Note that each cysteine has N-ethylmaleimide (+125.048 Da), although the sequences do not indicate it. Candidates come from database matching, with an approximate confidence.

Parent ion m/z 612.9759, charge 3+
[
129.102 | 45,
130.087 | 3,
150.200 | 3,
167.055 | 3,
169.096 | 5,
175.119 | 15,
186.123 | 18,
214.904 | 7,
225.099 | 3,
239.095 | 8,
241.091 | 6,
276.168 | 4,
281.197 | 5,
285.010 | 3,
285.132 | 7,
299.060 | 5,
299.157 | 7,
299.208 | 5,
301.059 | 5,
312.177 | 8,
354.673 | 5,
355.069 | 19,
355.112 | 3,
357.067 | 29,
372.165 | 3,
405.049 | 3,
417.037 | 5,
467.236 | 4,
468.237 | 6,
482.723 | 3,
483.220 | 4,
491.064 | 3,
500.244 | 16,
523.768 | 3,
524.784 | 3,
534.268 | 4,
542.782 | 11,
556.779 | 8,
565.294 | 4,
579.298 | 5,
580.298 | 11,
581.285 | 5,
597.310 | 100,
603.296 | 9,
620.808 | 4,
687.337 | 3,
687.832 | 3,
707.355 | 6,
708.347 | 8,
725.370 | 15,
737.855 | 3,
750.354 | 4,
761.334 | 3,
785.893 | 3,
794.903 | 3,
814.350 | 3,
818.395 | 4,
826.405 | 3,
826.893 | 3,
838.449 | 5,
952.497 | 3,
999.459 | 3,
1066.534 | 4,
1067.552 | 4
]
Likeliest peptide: GKLTSHM[+15.9949]NNLQPSHTR (confidence 0.99)
Mods: oxidation on M7
Molecular formula: C75H125N27O25S
Mass error: -0.1 ppm
Explained intensity: 49%
Measured neutral mass: 1835.906 Da
Order not shown by the fragments: G1-K2, T4-M7, P12-H14
Peak annotations: 175.119 -> y1 | 276.168 -> y2 | 597.310 -> y5 | 299.157 -> y5 2+ | 725.370 -> y6 | 838.449 -> y7 | 952.497 -> y8 | 1066.534 -> y9 | 826.405 -> y14 2+ | 186.123 -> b2 | 299.208 -> b3 | 999.459 -> b9 | 500.244 -> b9 2+ | 556.779 -> b10 2+ | 620.808 -> b11 2+ | 579.298 -> y5-H2O | 707.355 -> y6-H2O | 708.347 -> y6-NH3 | 354.673 -> y6-NH3 2+ | 468.237 -> y8-NH3 2+ | 761.334 -> y13-NH3 2+ | 169.096 -> b2-NH3 | 281.197 -> b3-H2O | 225.099 -> internal-SH

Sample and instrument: The sample under study is from Rattus norvegicus. Sample details: material: cardiac mitochondria; treatment: ex vivo ischemia-reperfusion; medium: hyperglycemic Krebs-Henseleit buffer. The proteins were cleaved with trypsin. The instrument was Q Exactive HF.